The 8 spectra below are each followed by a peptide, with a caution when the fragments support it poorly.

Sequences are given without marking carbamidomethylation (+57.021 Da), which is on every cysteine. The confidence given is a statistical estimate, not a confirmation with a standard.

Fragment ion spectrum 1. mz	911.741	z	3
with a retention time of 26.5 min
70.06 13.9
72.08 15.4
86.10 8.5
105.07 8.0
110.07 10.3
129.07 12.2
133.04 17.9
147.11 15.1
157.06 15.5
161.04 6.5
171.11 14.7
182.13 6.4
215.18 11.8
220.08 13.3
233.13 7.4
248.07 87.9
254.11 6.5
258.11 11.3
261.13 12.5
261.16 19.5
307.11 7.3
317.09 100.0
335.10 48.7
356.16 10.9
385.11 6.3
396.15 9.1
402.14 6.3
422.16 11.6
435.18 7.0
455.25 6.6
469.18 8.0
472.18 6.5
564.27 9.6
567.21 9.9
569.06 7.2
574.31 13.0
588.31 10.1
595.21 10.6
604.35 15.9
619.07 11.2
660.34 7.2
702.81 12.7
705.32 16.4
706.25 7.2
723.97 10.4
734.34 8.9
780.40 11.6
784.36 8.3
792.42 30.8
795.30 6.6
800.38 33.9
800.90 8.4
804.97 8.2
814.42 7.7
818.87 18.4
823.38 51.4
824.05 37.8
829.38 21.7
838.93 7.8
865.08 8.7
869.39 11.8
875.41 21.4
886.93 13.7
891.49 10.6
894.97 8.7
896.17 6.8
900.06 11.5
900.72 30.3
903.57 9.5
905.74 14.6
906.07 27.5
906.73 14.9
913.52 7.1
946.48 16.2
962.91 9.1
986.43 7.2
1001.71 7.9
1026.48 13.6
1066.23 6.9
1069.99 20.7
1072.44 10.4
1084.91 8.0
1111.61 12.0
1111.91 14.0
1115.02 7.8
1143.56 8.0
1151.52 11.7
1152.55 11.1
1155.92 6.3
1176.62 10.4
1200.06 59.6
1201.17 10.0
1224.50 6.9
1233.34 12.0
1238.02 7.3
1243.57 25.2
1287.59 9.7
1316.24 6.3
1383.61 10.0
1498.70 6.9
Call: CSSPYSCSECLQVFHVFAGEALGK (good, 90%)
Matched peaks: 147.11 y1, 574.31 y6, 792.42 y8, 891.49 y9, 588.31 y11++, 946.48 y17++, 1026.48 y18++, 1069.99 y19++, 1151.52 y20++, 1200.06 y21++, 800.38 y21+++, 1243.57 y22++, 829.38 y22+++, 248.07 b2, 335.10 b3, 595.21 b5, 317.09 b3-H2O, 133.04 a1, 220.08 a2, 307.11 a3, 905.74 prec-H2O+++, 906.07 prec-NH3+++, 435.18 SSPY internal, 70.06 immonium P, 72.08 immonium V, 86.10 immonium L/I, 110.07 immonium H

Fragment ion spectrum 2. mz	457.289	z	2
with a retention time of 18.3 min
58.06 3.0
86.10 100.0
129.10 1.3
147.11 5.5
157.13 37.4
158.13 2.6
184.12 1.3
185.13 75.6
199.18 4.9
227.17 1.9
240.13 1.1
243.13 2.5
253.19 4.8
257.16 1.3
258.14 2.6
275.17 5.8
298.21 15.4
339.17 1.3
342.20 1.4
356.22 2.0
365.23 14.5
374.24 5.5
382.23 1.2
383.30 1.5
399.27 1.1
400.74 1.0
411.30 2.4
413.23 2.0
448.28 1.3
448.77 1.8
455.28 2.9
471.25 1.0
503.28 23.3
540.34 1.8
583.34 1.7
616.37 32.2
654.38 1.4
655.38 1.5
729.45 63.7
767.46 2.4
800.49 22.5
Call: LALIEVQK (firm, 99%)
Matched peaks: 147.11 y1, 275.17 y2, 374.24 y3, 503.28 y4, 616.37 y5, 729.45 y6, 365.23 y6++, 800.49 y7, 400.74 y7++, 185.13 b2, 298.21 b3, 411.30 b4, 540.34 b5, 767.46 b7, 129.10 y1-H2O, 257.16 y2-H2O, 258.14 y2-NH3, 157.13 a2, 383.30 a4, 448.28 prec-H2O++, 243.13 IE internal, 342.20 IEV internal, 356.22 LIE internal, 455.28 LIEV internal, 86.10 immonium L/I

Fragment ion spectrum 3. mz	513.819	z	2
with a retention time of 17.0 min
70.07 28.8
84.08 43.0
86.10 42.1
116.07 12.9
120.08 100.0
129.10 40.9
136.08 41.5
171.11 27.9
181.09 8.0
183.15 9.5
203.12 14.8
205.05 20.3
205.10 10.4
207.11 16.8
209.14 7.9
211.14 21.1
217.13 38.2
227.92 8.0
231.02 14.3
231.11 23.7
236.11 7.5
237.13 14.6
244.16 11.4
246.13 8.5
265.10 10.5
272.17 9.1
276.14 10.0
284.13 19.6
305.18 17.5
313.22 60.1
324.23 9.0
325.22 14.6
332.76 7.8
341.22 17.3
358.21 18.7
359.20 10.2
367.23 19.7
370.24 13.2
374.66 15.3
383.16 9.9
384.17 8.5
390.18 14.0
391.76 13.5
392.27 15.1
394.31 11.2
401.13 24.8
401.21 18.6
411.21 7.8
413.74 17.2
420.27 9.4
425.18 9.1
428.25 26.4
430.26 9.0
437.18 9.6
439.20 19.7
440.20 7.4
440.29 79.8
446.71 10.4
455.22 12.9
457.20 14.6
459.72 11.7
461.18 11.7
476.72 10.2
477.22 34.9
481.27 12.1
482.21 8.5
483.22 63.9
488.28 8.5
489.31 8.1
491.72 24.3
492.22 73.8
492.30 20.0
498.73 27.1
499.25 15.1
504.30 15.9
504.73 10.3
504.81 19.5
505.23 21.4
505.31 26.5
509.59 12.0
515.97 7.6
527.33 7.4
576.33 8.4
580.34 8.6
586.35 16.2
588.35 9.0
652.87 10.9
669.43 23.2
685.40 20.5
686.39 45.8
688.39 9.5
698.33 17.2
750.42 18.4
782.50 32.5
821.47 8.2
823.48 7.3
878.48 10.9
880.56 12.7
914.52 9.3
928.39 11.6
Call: FPLLKSPPK (tentative, 60%) / FPLLKPSPK (speculative, 35%)
The fragments do not clearly separate these candidates.
Matched peaks, assuming the first: 244.16 y2, 341.22 y3, 428.25 y4, 669.43 y6, 782.50 y7, 391.76 y7++, 440.29 y8++, 358.21 b3, 129.10 y1-H2O, 217.13 a2, 504.81 prec-H2O++, 505.31 prec-NH3++, 324.23 PLL internal, 70.07 immonium P, 84.08 immonium K-NH3, 86.10 immonium L/I, 120.08 immonium F

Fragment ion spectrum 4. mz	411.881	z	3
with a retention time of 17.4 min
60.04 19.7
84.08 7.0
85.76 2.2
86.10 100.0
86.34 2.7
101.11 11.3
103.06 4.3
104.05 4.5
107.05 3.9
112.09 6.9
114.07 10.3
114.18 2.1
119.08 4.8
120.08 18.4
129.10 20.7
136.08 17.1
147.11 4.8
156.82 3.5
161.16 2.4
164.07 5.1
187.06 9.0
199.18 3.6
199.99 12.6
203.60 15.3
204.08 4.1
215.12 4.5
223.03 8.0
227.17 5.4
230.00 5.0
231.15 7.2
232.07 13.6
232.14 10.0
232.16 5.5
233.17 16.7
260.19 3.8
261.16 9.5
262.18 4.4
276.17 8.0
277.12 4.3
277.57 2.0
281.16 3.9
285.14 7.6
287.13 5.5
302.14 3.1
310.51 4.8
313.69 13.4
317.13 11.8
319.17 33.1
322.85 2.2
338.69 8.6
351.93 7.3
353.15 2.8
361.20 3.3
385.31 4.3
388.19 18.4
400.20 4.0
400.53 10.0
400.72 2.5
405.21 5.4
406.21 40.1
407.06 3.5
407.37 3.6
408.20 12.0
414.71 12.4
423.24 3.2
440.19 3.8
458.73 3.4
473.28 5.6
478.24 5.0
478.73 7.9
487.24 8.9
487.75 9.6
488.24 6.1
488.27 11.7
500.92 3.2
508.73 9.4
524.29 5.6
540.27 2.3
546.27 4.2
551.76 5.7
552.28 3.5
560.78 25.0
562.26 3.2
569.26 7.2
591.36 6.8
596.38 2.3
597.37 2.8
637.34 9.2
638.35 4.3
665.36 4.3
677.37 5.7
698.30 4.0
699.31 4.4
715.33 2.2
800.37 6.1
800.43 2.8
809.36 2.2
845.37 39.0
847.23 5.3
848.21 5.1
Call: LFKFEYSSGR (firm, 99%)
Matched peaks: 232.14 y2, 319.17 y3, 406.21 y4, 203.60 y4++, 569.26 y5, 285.14 y5++, 698.30 y6, 845.37 y7, 487.24 y8++, 560.78 y9++, 261.16 b2, 665.36 b5, 414.71 b6++, 215.12 y2-NH3, 302.14 y3-NH3, 388.19 y4-H2O, 478.24 y8-H2O++, 478.73 y8-NH3++, 551.76 y9-H2O++, 233.17 a2, 276.17 FK internal, 277.12 FE internal, 405.21 KFE internal, 423.24 FKF internal, 552.28 FKFE internal, 60.04 immonium S, 84.08 immonium K-NH3, 86.10 immonium L/I, 101.11 immonium K, 112.09 immonium R-NH3, 120.08 immonium F, 136.08 immonium Y, 487.75 y8++ iso1

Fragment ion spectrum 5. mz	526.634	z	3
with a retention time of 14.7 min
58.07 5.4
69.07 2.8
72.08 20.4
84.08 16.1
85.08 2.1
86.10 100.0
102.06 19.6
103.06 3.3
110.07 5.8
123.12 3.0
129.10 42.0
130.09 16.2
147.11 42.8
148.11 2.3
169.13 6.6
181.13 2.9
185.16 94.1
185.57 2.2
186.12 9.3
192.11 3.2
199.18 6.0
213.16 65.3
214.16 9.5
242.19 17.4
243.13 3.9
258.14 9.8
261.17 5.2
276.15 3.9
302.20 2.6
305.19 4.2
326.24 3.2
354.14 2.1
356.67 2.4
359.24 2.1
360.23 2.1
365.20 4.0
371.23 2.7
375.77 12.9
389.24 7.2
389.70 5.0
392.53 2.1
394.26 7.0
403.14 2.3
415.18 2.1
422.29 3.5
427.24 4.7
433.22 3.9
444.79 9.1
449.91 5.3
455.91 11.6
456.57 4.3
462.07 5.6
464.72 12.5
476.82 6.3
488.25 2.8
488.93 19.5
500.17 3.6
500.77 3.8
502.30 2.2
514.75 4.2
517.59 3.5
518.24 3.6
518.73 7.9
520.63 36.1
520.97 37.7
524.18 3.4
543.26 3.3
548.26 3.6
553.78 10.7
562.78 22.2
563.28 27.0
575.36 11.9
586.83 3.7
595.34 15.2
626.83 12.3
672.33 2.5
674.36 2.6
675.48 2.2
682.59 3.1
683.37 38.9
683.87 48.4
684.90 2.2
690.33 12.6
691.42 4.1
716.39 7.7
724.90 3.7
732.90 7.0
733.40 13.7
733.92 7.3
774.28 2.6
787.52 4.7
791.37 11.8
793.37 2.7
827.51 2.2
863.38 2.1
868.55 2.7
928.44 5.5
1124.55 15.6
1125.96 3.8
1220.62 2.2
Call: IVLKPVHTDADIEK (firm, 99%)
Matched peaks: 147.11 y1, 276.15 y2, 389.24 y3, 690.33 y6, 791.37 y7, 928.44 y8, 464.72 y8++, 1124.55 y10, 562.78 y10++, 626.83 y11++, 683.37 y12++, 455.91 y12+++, 732.90 y13++, 213.16 b2, 326.24 b3, 787.52 b7, 394.26 b7++, 444.79 b8++, 502.30 b9++, 595.34 b11++, 716.39 b13++, 129.10 y1-H2O, 130.09 y1-NH3, 258.14 y2-H2O, 371.23 y3-H2O, 672.33 y6-H2O, 553.78 y10-H2O++, 674.36 y12-H2O++, 586.83 b11-NH3++, 185.16 a2, 520.63 prec-H2O+++, 520.97 prec-NH3+++, 242.19 LK internal, 243.13 IE internal, 354.14 HTD internal, 415.18 DADI internal, 72.08 immonium V, 84.08 immonium K-NH3, 86.10 immonium L/I, 102.06 immonium E, 110.07 immonium H, 103.06 immonium E iso1, 563.28 y10++ iso1, 683.87 y12++ iso1

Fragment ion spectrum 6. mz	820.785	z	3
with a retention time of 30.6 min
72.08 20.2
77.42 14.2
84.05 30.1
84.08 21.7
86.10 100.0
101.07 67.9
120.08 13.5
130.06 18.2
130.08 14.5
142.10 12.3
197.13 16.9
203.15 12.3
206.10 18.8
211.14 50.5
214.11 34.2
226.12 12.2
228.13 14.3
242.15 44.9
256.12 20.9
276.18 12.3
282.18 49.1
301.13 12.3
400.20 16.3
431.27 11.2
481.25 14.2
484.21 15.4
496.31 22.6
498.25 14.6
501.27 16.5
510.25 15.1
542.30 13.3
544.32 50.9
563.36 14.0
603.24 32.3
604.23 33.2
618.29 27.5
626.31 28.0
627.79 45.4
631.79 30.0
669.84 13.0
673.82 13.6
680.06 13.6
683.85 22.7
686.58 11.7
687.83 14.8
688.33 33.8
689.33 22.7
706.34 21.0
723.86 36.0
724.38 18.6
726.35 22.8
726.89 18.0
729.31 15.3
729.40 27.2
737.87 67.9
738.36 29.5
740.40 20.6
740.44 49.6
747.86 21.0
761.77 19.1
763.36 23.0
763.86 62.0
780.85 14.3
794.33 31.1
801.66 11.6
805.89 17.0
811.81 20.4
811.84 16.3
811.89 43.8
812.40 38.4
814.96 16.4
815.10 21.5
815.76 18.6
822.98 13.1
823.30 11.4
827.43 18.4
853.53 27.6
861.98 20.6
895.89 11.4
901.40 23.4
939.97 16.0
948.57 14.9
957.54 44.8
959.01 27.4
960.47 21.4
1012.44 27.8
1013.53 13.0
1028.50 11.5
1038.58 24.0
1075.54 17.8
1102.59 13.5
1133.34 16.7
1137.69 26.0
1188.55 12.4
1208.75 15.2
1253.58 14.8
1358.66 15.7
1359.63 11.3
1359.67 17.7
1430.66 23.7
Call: RGSLQYQFGSELLQLPVHLFK (good, 90%)
Matched peaks: 544.32 y4, 740.44 y6, 853.53 y7, 542.30 b5, 1253.58 b11, 683.85 b12++, 959.01 b17++, 130.08 y1-NH3, 688.33 b6-NH3, 510.25 b9-H2O++, 618.29 b11-H2O++, 815.10 prec-NH3+++, 72.08 immonium V, 84.08 immonium K-NH3, 86.10 immonium L/I, 101.07 immonium Q, 120.08 immonium F

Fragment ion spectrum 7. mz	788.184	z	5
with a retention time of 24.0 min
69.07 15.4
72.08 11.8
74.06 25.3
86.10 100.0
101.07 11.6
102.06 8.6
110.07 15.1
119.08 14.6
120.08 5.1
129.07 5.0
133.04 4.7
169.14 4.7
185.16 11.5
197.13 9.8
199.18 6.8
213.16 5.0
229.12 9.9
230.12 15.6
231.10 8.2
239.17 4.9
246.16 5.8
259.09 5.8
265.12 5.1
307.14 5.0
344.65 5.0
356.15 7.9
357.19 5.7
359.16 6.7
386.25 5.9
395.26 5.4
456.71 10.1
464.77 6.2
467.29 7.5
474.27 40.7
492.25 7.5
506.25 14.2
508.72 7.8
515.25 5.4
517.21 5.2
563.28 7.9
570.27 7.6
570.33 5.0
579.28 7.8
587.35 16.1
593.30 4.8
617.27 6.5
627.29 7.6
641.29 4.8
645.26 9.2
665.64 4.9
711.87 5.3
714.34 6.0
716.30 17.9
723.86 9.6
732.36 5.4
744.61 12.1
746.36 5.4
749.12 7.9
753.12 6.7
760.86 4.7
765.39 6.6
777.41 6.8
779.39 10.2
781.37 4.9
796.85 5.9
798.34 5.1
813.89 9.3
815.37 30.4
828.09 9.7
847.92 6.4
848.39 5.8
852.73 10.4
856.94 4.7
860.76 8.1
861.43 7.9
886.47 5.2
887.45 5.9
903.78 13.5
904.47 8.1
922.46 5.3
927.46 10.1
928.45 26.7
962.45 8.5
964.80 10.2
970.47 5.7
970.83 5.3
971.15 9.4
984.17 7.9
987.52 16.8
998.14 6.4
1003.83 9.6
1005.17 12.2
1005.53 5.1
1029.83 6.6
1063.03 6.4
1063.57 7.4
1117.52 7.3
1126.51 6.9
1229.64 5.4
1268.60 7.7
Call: YTHNEAVITQAEVEEVHQFTPFHEITGGNAIVEAR (good, 90%)
Matched peaks: 246.16 y2, 474.27 y4, 587.35 y5, 886.47 y9, 987.52 y10, 1229.64 y12, 860.76 y23+++, 903.78 y24+++, 927.46 y25+++, 1003.83 y27+++, 265.12 b2, 645.26 b5, 716.30 b6, 815.37 b7, 928.45 b8, 515.25 b9++, 579.28 b10++, 1117.52 b30+++, 357.19 y3-H2O, 570.33 y5-NH3, 847.92 y16-NH3++, 798.34 b7-NH3, 506.25 b9-H2O++, 570.27 b10-H2O++, 617.27 a5, 185.16 VI-CO internal, 213.16 VI internal, 229.12 EV internal, 259.09 EE internal, 72.08 immonium V, 74.06 immonium T, 86.10 immonium L/I, 102.06 immonium E, 110.07 immonium H, 120.08 immonium F

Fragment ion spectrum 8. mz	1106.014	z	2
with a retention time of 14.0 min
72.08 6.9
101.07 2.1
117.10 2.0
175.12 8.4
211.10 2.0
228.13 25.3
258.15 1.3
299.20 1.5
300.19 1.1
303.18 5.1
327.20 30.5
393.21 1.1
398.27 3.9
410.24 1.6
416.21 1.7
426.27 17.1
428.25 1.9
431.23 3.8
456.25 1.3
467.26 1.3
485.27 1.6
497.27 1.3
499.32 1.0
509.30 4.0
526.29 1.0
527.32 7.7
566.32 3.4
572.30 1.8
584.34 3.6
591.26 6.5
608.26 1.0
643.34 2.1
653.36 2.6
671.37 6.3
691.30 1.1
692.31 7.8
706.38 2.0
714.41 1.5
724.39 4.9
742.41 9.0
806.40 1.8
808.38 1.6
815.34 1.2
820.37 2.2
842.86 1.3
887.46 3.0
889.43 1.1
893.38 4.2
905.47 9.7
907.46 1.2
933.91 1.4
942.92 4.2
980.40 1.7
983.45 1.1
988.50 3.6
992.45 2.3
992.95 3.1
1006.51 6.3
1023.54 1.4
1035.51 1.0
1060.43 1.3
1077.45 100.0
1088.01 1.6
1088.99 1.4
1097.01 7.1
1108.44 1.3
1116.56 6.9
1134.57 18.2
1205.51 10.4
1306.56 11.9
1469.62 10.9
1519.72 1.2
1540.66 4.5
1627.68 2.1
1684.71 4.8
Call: VQVVTGSAYTQPCQTCQQR (firm, 99%)
Matched peaks: 175.12 y1, 303.18 y2, 431.23 y3, 591.26 y4, 692.31 y5, 820.37 y6, 980.40 y7, 1077.45 y8, 1205.51 y9, 1306.56 y10, 1469.62 y11, 1540.66 y12, 1627.68 y13, 1684.71 y14, 842.86 y14++, 893.38 y15++, 942.92 y16++, 992.45 y17++, 228.13 b2, 327.20 b3, 426.27 b4, 527.32 b5, 584.34 b6, 671.37 b7, 742.41 b8, 905.47 b9, 1006.51 b10, 1134.57 b11, 1519.72 b14, 1060.43 y8-NH3, 933.91 y16-H2O++, 983.45 y17-H2O++, 211.10 b2-NH3, 509.30 b5-H2O, 566.32 b6-H2O, 653.36 b7-H2O, 724.39 b8-H2O, 887.46 b9-H2O, 988.50 b10-H2O, 1116.56 b11-H2O, 299.20 a3, 398.27 a4, 499.32 a5, 714.41 a8, 1097.01 prec-H2O++, 258.15 VTG internal, 300.19 VVT internal, 428.25 QVVT internal, 72.08 immonium V, 101.07 immonium Q, 992.95 y17++ iso1

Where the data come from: Protease used: trypsin. Frag. method: CID.